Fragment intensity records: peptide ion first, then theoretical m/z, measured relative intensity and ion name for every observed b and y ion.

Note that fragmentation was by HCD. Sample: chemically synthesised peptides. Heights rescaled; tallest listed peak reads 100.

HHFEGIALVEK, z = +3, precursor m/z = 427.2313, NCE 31
138.066 7 b(2)++
147.113 59 y(1)
275.125 76 b(2)
276.122 26 b(4)++
276.155 41 y(2)
304.632 46 b(5)++
375.224 69 y(3)
396.693 10 b(7)++
422.194 15 b(3)
488.308 43 y(4)
559.345 100 y(5)
608.258 99 b(5)
721.342 23 b(6)
729.451 16 y(7)
792.379 23 b(7)
905.463 9 b(8)

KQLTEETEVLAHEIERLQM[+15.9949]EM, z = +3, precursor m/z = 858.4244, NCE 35
150.058 51 y(1)
257.161 71 b(2)
279.101 17 y(2)
370.245 76 b(3)
426.136 37 y(3)
471.293 16 b(4)
480.238 14 b(8)++
529.772 14 b(9)++
554.195 16 y(4)
600.335 25 b(5)
666.308 94 y(10)++
690.362 26 b(12)++
701.826 24 y(11)++
729.378 26 b(6)
754.883 50 b(13)++
758.368 16 y(12)++
807.903 21 y(13)++
823.380 38 y(6)
830.425 30 b(7)
922.948 20 y(15)++
952.423 46 y(7)
959.468 92 b(8)
987.469 28 y(16)++
1051.990 21 y(17)++
1058.536 81 b(9)
1065.507 89 y(8)
1074.568 17 b(18)++
1102.514 68 y(18)++
1159.056 57 y(19)++
1171.620 20 b(10)
1194.549 100 y(9)
1223.085 18 y(20)++
1242.658 54 b(11)
1331.608 57 y(10)
1402.645 29 y(11)

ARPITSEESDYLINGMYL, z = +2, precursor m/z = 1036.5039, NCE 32
228.146 8 b(2)
295.165 46 y(2)
426.206 3 y(3)
438.282 6 b(4)
486.243 2 b(9)++
539.330 4 b(5)
543.757 14 b(10)++
597.270 2 y(5)
625.288 29 b(11)++
626.362 3 b(6)
681.830 24 b(12)++
710.354 3 y(6)
738.372 5 b(13)++
755.405 9 b(7)
795.394 3 b(14)++
823.905 100 b(15)++
884.447 12 b(8)
971.479 4 b(9)
1086.506 67 b(10)
1249.570 48 b(11)
1362.654 72 b(12)
1475.738 41 b(13)
1589.781 17 b(14)
1646.802 14 b(15)
1777.843 15 b(16)

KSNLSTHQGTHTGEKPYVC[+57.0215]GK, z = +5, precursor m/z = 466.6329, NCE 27
147.113 2 y(1)
204.134 2 y(2)
362.178 8 y(6)++
364.165 6 y(3)
380.190 3 y(10)+++
384.704 2 b(7)++
397.867 4 b(11)+++
425.877 2 y(11)+++
443.261 2 b(4)
463.233 100 y(4)
477.244 2 b(9)++
478.566 4 y(13)+++
519.258 8 y(9)++
521.252 4 y(14)+++
527.767 3 b(10)++
566.939 9 y(15)+++
569.782 13 y(10)++
596.297 2 b(11)++
600.621 5 y(16)+++
626.297 3 y(5)
629.632 8 y(17)+++
631.341 2 b(6)
667.327 14 y(18)+++
717.346 2 y(13)++
723.349 9 y(6)

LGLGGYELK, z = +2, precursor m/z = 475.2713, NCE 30
147.113 8 y(1)
171.113 32 b(2)
260.197 15 y(2)
284.197 4 b(3)
341.218 1 b(4)
389.239 5 y(3)
390.219 12 y(7)++
552.303 4 y(4)
609.324 18 y(5)
666.346 100 y(6)
690.346 4 b(7)
779.430 34 y(7)
803.430 1 b(8)
836.451 98 y(8)

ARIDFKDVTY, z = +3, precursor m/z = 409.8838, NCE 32
182.081 100 y(1)
228.146 13 b(2)
283.129 5 y(2)
341.230 4 b(3)
423.727 39 b(7)++
456.257 79 b(4)
473.261 11 b(8)++
603.325 31 b(5)
731.420 17 b(6)
846.447 24 b(7)

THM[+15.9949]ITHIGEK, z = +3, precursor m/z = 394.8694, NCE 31
147.113 75 y(1)
167.092 32 y(3)++
239.114 100 b(2)
276.155 7 y(2)
292.164 34 y(5)++
333.177 82 y(3)
369.174 8 b(6)++
386.149 23 b(3)
446.261 85 y(4)
454.226 6 b(8)++
472.747 10 y(8)++
499.233 26 b(4)
583.320 39 y(5)
737.340 7 b(6)

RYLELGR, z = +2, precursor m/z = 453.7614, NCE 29
175.119 49 y(1)
232.140 6 y(2)
281.653 1 b(4)++
320.172 6 b(2)
345.224 63 y(3)
433.256 17 b(3)
474.267 14 y(4)
562.298 90 b(4)
587.351 40 y(5)
675.382 32 b(5)
732.404 51 b(6)
750.414 100 y(6)

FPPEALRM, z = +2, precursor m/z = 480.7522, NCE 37
150.058 5 y(1)
245.128 5 b(2)
306.159 1 y(2)
358.692 16 y(6)++
407.218 16 y(7)++
419.243 1 y(3)
490.281 17 y(4)
619.323 13 y(5)
716.376 100 y(6)
813.429 3 y(7)

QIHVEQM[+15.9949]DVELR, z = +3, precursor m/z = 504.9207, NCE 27
175.119 11 y(1)
242.150 2 b(2)
258.661 6 y(4)++
288.203 40 y(2)
304.164 4 b(5)++
368.193 19 b(6)++
379.209 7 b(3)
389.692 14 y(6)++
417.246 100 y(3)
441.711 8 b(7)++
453.721 5 y(7)++
516.314 53 y(4)
518.242 1 y(8)++
607.320 22 b(5)
631.341 96 y(5)
636.306 10 y(10)++
692.848 1 y(11)++
735.378 21 b(6)
778.376 25 y(6)
882.414 1 b(7)
906.435 1 y(7)
997.441 10 b(8)
1035.478 2 y(8)

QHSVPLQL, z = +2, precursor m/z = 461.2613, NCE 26
132.102 30 y(1)
226.616 1 b(4)++
260.160 29 y(2)
266.125 12 b(2)
275.143 82 b(5)++
331.685 26 b(6)++
353.157 9 b(3)
395.714 19 b(7)++
452.225 100 b(4)
470.297 18 y(4)
549.278 35 b(5)
569.366 1 y(5)
662.362 97 b(6)
790.421 22 b(7)